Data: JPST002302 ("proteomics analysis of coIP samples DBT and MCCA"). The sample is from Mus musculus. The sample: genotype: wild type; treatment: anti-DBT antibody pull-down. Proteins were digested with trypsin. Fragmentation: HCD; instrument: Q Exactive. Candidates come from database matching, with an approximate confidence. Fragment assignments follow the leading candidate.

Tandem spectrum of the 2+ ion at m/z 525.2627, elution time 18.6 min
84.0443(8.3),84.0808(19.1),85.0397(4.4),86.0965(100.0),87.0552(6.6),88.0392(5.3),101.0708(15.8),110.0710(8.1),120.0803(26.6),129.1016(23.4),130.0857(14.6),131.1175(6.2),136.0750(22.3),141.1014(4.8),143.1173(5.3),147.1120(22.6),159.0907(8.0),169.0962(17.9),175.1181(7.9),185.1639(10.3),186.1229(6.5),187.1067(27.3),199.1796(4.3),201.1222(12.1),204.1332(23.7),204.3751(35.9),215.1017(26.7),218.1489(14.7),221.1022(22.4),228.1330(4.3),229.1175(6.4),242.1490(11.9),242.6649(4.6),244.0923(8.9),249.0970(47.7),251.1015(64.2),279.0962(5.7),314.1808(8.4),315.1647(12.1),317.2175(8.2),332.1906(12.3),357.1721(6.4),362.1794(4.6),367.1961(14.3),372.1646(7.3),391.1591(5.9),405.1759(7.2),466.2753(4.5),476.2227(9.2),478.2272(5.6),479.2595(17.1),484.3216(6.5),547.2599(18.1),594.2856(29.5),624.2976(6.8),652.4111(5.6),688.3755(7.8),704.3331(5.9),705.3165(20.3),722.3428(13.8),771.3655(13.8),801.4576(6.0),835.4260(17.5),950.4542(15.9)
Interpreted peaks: 84.0443 imm(Q-NH3); 84.0808 imm(K-NH3); 86.0965 imm(L/I); 88.0392 imm(D); 101.0708 imm(Q); 120.0803 imm(F); 129.1016 y1-H2O; 130.0857 y1-NH3; 147.1120 y1; 186.1229 y2-H2O; 187.1067 a2; 201.1222 internal DL-CO; 204.1332 y2; 215.1017 b2; 229.1175 internal DL; 242.1490 internal LQ; 244.0923 internal QD; 314.1808 y3-H2O; 315.1647 y3-NH3; 332.1906 y3; 357.1721 internal DLQ; 391.1591 internal QDF; 479.2595 y4; 594.2856 y5; 704.3331 y6-H2O; 705.3165 y6-NH3; 722.3428 y6; 835.4260 y7; 950.4542 y8
First choice: VDLQDFQGK [0.99]
Elemental formula: C46H72N12O16
Calculated monoisotopic mass: 1048.5189 Da
Mass error: -7.7 ppm
Share of listed intensity explained: 55%
Backbone bonds with an ion: 8 of 8
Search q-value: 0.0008
Order not fixed by the main ion series: none